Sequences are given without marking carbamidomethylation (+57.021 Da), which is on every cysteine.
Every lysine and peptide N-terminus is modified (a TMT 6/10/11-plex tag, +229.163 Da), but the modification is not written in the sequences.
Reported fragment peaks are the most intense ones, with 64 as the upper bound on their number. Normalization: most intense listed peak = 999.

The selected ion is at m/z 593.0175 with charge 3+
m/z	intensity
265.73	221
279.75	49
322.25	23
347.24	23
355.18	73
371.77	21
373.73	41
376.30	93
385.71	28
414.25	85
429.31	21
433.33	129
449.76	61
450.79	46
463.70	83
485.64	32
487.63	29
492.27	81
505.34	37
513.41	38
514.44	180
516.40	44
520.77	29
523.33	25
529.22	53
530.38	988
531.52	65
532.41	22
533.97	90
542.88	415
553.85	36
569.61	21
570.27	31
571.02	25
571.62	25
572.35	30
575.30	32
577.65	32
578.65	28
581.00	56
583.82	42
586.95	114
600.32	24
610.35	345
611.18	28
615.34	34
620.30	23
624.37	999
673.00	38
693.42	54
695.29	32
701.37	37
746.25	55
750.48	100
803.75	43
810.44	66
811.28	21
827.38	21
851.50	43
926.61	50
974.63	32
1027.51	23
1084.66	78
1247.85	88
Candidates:
1. RGDIVGVTGYPGK - firm
Elemental formula: C74[13C]8H135N19[15N]2O22 | Precursor mass error: +0.4 ppm | Matched intensity: 75% | Bond coverage: 9 of 12 | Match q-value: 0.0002 | Source protein: Lysine--tRNA ligase (PAPYR_3512, A0ABQ8UMQ7) | Residues: 186-198 | Protein's organism: Paratrimastix pyriformis | Residues whose order the peaks leave open: R1-D3, V5-G6
Matched peaks:
- 265.73: y3++
- 347.24: y4++
- 376.30: y1+
- 414.25: b6++
- 433.33: y2+
- 463.70: b7++
- 514.44: b8++
- 530.38: y3+
- 531.52: y3+ isotope
- 533.97: b9-H2O++
- 542.88: b9++
- 553.85: y9++
- 586.95: parent-H2O+++
- 610.35: y10++
- 624.37: b10++
- 673.00: b11++
- 693.42: y4+
- 701.37: b12++
- 750.48: y5+
- 851.50: y6+
- 926.61: b7+
- 1084.66: b9+
- 1247.85: b10+

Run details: The sample derives from Paratrimastix pyriformis. Proteins were subjected to digestion with trypsin. The fragmentation method was CID, and the measurements were made on Orbitrap Fusion. Fragment tolerance: 0.5 m/z.